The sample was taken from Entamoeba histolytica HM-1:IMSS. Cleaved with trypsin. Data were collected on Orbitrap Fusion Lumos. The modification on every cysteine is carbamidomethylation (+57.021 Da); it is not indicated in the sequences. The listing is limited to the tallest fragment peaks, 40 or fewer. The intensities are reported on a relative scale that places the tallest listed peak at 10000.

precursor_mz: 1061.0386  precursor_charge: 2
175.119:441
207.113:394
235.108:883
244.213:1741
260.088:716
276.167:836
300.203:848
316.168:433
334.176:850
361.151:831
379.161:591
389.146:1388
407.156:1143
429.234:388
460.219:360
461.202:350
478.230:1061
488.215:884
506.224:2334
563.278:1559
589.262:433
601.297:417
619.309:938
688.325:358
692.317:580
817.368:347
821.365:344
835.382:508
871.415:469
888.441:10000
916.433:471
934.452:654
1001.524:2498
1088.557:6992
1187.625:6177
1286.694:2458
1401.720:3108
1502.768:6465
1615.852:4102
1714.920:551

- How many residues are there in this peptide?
  20 residues in total.

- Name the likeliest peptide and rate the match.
  GDSFVITDVVSLPVEGTETR [99%]

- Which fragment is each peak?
  y1 = 175.119; internal-SF-CO = 207.113; internal-SF = 235.108; b3 = 260.088; y2 = 276.167; internal-SFV-H2O = 316.168; internal-SFV = 334.176; a4 = 379.161; b4-H2O = 389.146; b4 = 407.156; internal-VITD = 429.234; a5 = 478.230; b5-H2O = 488.215; b5 = 506.224; y5 = 563.278; b6-H2O = 601.297; b6 = 619.309; y6 = 692.317; b8-H2O = 817.368; b8 = 835.382; y8-NH3 = 871.415; y8 = 888.441; b9-H2O = 916.433; b9 = 934.452; y9 = 1001.524; y10 = 1088.557; y11 = 1187.625; y12 = 1286.694; y13 = 1401.720; y14 = 1502.768; y16 = 1714.920

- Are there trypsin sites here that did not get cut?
  Count: 0.